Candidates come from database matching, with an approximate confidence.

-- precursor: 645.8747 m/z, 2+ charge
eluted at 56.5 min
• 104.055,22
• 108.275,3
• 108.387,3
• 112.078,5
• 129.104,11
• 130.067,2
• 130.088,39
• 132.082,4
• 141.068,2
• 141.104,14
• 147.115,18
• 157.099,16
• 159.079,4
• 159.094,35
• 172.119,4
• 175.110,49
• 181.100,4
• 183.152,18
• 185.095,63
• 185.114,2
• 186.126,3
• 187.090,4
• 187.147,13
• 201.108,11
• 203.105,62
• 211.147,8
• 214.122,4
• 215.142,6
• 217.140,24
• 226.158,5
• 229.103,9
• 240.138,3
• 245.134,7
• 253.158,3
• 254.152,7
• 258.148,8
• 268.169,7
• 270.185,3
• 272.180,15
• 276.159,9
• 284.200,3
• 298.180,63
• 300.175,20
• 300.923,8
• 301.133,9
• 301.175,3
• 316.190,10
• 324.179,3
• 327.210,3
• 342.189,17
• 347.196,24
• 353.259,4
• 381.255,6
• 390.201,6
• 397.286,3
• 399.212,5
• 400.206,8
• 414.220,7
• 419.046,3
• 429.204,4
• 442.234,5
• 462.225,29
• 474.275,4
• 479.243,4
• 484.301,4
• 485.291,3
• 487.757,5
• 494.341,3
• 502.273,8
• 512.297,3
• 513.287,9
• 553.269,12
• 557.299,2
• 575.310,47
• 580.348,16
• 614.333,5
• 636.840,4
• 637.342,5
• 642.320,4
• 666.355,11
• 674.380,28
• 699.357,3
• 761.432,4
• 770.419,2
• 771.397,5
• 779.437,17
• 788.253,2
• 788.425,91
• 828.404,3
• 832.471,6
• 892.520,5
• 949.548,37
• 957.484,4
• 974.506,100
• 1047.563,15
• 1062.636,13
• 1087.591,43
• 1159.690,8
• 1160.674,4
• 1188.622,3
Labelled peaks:
Imm-M: 104.055
y1-H2O: 129.104
y1-NH3: 130.088
y1: 147.115
a2: 201.108
b2: 229.103
y2-H2O: 258.148
int PIG: 268.169
y2: 276.159
int IGI: 284.200
b3-H2O: 324.179
b3: 342.189
int PIGI: 381.255
y3: 390.201
int IGIL: 397.286
b4: 399.212
a5: 484.301
int PIGIL: 494.341
b5: 512.297
y4: 553.269
y10^2: 580.348
y5: 666.355
y6-H2O: 761.432
y6: 779.437
y7: 892.520
y8: 949.548
y9: 1062.636
y10: 1159.690
Best hit: MPIGILLYNEK (0.90)
Error: +22.8 ppm
Cleavages seen: 10 of 10
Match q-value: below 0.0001
Neutral mass: 1289.735 Da
Stretches of unproven order: none
Probably mixed in: TTLWNVLDAEK [z=2] - b2 203.105, b3 316.190, y3 347.196, y4 462.225, b4 502.273, y5 575.310, y6 674.380, y7 788.425, y8 974.506, y9 1087.591

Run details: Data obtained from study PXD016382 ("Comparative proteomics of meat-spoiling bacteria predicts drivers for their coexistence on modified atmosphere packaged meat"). Proteins were cut into peptides with trypsin. Instrument: Q Exactive HF-X; fragmentation: HCD.